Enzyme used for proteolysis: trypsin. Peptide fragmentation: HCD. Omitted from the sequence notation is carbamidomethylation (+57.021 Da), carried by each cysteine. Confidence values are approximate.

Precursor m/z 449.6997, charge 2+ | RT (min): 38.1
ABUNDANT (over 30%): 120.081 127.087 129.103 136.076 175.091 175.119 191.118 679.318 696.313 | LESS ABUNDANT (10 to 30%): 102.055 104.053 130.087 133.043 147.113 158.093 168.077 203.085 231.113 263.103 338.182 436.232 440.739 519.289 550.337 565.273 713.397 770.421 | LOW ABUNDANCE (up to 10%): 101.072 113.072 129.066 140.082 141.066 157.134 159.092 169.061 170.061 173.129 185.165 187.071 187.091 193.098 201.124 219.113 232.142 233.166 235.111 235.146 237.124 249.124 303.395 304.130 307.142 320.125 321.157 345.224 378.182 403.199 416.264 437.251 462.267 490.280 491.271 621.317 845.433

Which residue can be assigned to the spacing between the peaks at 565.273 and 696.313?
A gap of 131.040 fits methionine (M), residue mass 131.040.

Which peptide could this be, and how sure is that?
{"AMMENFR": "fairly high"}

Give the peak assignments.
102.055 imm. E; 104.053 imm. M; 120.081 imm. F; 158.093 y1-NH3; 175.091 a2; 175.119 y1; 203.085 b2; 436.232 y3; 565.273 y4; 696.313 y5

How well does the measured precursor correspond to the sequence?
With a calculated m/z of 449.6991, the error comes to +1.3 ppm.

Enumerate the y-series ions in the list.
y1, y3, y4 and y5.

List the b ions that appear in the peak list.
b2.